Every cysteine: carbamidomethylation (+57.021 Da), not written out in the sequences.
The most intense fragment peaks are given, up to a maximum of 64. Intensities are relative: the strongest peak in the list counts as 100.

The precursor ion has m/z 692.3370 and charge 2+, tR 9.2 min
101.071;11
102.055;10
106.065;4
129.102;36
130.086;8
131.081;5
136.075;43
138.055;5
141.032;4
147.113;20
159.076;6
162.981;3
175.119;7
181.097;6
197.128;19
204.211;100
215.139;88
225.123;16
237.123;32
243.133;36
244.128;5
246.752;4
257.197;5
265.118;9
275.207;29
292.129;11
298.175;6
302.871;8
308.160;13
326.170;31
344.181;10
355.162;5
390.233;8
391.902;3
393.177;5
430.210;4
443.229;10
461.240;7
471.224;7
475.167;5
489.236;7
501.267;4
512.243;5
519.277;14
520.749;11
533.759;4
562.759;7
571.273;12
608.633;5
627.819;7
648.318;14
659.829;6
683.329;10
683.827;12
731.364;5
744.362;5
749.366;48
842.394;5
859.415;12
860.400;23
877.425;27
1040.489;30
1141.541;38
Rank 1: ELTYQTEEDKK
Confidence: very high
Mods: none
Formula: C59H94N14O24
Monoisotopic mass: 1382.6565 Da
Mass error: +2.1 ppm
Neutral mass: 1382.659 Da
Annotated peaks:
147.113	y1
275.207	y2
390.233	y3
519.277	y4
648.318	y5
749.366	y6
877.425	y7
1040.489	y8
520.749	y8++
1141.541	y9
571.273	y9++
627.819	y10++
243.133	b2
344.181	b3
129.102	y1-H2O
130.086	y1-NH3
257.197	y2-H2O
501.267	y4-H2O
859.415	y7-H2O
860.400	y7-NH3
430.210	y7-H2O++
562.759	y9-NH3++
225.123	b2-H2O
326.170	b3-H2O
489.236	b4-H2O
102.055	a1
215.139	a2
683.329	p-H2O++
683.827	p-NH3++
237.123	internal TY-CO
244.128	internal DK
265.118	internal TY
292.129	internal YQ
393.177	internal TYQ
475.167	internal TEED
101.071	imm Q
136.075	imm Y

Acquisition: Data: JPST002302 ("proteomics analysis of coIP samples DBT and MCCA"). The biological material was derived from Mus musculus. Sample conditions: treatment: IgG control pull-down. Protease used: trypsin. These are HCD spectra acquired on Q Exactive.